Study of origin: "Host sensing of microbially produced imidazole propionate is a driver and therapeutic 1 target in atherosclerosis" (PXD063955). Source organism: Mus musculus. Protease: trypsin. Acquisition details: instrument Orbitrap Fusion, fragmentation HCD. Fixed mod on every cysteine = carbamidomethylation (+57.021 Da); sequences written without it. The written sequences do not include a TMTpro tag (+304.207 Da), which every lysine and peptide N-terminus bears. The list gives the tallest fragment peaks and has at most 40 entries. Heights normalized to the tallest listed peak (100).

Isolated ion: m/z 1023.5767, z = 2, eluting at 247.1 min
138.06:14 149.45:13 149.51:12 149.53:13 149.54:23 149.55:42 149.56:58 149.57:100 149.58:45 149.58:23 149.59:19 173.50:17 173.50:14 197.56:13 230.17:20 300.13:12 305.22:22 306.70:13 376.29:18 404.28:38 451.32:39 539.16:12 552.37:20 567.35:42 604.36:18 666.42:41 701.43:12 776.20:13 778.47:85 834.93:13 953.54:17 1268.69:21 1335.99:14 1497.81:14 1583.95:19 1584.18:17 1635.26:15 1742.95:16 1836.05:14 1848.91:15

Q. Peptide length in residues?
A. A total of 12 residues.

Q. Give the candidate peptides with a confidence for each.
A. VYVWTLSDPETK, 0.99

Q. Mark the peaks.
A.
778.47 y4
567.35 b2
666.42 b3
451.32 y1
404.28 b1
305.22 whole tag
1268.69 b8
552.37 y2
376.29 a1
953.54 b5

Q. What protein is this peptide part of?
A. WD repeat-containing protein 1 (Wdr1, O88342), residues 556 to 567.

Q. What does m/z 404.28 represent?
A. m/z 404.28 corresponds to b1, i.e. the first residue (V), charge 1+.

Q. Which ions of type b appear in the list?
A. b1, b2, b3, b5 and b8.